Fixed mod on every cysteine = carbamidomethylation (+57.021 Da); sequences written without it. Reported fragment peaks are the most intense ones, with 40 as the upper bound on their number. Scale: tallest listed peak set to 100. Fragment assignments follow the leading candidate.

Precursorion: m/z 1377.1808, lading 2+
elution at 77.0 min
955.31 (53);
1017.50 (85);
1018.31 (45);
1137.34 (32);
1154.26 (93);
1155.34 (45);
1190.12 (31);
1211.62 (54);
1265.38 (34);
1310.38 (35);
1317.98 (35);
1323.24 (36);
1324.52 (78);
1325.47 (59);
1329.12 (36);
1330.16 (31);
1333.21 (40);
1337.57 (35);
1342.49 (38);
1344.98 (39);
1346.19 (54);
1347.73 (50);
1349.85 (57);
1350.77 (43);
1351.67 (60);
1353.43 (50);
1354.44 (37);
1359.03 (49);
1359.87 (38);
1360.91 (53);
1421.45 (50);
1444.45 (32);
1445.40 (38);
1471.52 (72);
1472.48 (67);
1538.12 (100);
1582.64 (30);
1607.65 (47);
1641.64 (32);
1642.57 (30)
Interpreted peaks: [(955.31, "y9"), (1154.26, "y11"), (1324.52, "y13"), (1471.52, "y14"), (1641.64, "y16"), (1582.64, "b15-NH3"), (1155.34, "y11 M+1"), (1325.47, "y13 M+1"), (1472.48, "y14 M+1"), (1642.57, "y16 M+1")]
Ranking:
- SAFNSIYNNTGIFGIQATTGSDFVTK, weak, 60%

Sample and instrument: Digested with trypsin. Acquired with CID fragmentation. Expect fragment mass errors of up to 0.5 m/z.